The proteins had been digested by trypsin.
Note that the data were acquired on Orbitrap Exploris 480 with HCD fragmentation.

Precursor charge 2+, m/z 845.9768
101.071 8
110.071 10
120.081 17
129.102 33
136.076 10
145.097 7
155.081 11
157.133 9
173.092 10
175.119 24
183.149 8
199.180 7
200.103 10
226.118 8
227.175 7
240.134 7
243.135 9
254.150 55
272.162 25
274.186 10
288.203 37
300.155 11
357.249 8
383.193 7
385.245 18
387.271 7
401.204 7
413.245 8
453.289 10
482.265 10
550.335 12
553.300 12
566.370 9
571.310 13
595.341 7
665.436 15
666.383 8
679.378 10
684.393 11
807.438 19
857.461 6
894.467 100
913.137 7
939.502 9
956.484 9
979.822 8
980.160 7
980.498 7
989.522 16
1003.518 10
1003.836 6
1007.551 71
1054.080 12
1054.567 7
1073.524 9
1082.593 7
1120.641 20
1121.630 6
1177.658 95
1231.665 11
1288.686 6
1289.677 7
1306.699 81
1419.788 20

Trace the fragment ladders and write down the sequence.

The 2+ precursor at m/z 845.9768 corresponds to a neutral mass of 1689.939 Da.

The y series goes from the C-terminus, and its starting value is water plus a proton (19.018):
y1 175.119: +156.101 = R
y2 274.186: +99.067 = V
y3 387.271: +113.085 = L/I
y4 550.335: +163.064 = Y
y5 679.378: +129.043 = E
y6 807.438: +128.060 = Q
y7 894.467: +87.029 = S
y8 1007.551: +113.084 = L/I
y9 1120.641: +113.090 = L/I
y10 1177.658: +57.017 = G
y11 1306.699: +129.041 = E
y12 1419.788: +113.089 = L/I
The whole peptide (MH+) lies 271.16 above the last y ion, matching an unresolved gap

b series, read from the N-terminus, beginning at a proton (1.007):
b(n) 272.162: +271.155 = an unresolved gap
b(n) 385.245: +113.083 = L/I
b(n) 571.310: +186.065 = possibly W, or A + D, or E + G
b(n) 684.393: +113.083 = L/I

Result: (271.155 Da)LEGLLSQEYLVR, incomplete where a mass is shown. Leu and Ile weigh the same, so both are written L.

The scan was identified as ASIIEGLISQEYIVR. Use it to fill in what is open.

ASI accounts for the 271.155 gap (calc. 271.153).
The whole peptide comes to 1689.930 Da, against 1689.939 measured.

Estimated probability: 99%
Interpreted peaks:
175.119 → y1+
274.186 → y2+
387.271 → y3+
550.335 → y4+
679.378 → y5+
807.438 → y6+
894.467 → y7+
1007.551 → y8+
1120.641 → y9+
1177.658 → y10+
1306.699 → y11+
1419.788 → y12+
272.162 → b3+
385.245 → b4+
571.310 → b6+
684.393 → b7+
1288.686 → y11-H2O+
1289.677 → y11-NH3+
254.150 → b3-H2O+
553.300 → b6-H2O+
666.383 → b7-H2O+
357.249 → a4+
199.180 → int II-CO
227.175 → int II
243.135 → int IE
300.155 → int IEG
101.071 → immonium Q
136.076 → immonium Y